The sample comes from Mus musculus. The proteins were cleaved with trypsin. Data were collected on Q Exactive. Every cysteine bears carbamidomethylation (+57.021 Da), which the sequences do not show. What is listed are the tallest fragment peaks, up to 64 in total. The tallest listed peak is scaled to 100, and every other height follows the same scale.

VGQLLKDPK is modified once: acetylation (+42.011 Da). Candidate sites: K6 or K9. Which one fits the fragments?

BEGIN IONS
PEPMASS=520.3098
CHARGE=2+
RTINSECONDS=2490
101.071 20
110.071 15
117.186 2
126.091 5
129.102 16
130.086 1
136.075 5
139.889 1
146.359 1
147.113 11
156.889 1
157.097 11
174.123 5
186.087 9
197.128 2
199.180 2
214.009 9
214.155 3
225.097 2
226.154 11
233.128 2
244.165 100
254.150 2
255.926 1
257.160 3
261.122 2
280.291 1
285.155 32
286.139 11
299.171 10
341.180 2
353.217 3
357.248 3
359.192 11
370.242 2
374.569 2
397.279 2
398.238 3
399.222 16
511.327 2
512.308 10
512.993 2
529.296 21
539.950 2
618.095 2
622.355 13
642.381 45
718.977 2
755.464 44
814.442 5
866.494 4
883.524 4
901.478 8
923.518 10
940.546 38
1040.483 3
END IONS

Looking at y1 at 147.113, y2 at 244.165 and y3 at 359.192, the match is with K6, not with K9. VGQLLK[Acetyl]DPK, with K6 as the site.

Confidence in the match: 0.99
Matched peaks: Q immonium at 101.071, K(ac)-NH3 immonium at 126.091, a2 at 129.102, y1-NH3 at 130.086, y1 at 147.113, b2 at 157.097, int. GQ at 186.087, y2-H2O at 226.154, y2 at 244.165, a3 at 257.160, b3 at 285.155, int. K[Acetyl]D at 286.139, int. GQL at 299.171, y3-H2O at 341.180, y3 at 359.192, a4 at 370.242, int. LLK[Acetyl] at 397.279, b4 at 398.238, int. LK[Acetyl]D at 399.222, b5 at 511.327, int. LLK[Acetyl]D at 512.308, y4 at 529.296, y5 at 642.381, y6 at 755.464, y7-NH3 at 866.494, y7 at 883.524, y8-NH3 at 923.518, y8 at 940.546